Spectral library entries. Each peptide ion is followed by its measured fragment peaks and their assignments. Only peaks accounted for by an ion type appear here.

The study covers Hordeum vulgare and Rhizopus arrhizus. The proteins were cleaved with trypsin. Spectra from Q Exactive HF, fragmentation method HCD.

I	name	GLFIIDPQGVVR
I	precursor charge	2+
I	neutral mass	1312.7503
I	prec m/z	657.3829
# mz;Abund;ion
120.08;889;imm F
143.12;109;a(2)
171.11;99;b(2)
175.12;59;y(1)
199.18;39;int(II-CO)
226.12;15;int(PQ)
227.17;13;int(II)
229.12;11;int(ID)
233.16;218;int(LF-CO)
257.16;12;y(2)-NH3
261.16;98;int(LF)
274.19;18;y(2)
318.18;445;b(3)
328.20;12;y(6) 2+
342.20;11;int(IID)
382.21;23;int(PQGV)
403.27;54;a(4)
430.28;25;y(4)
431.27;78;b(4)
558.34;20;y(5)
638.36;24;y(6)-NH3
655.39;999;y(6)
770.41;225;y(7)
883.50;299;y(8)
996.59;116;y(9)
1143.64;21;y(10)
How sure: 0.99

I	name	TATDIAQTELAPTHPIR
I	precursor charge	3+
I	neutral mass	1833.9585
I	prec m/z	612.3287
# mz;Abund;ion
145.10;780;a(2)
173.09;598;b(2)
175.12;141;y(1)
200.10;222;int(AQ)
344.18;160;int(TEL)
385.25;382;y(3)
720.41;999;y(6)
791.45;468;y(7)
904.53;272;y(8)
1033.57;213;y(9)
1134.62;301;y(10)
How sure: 0.99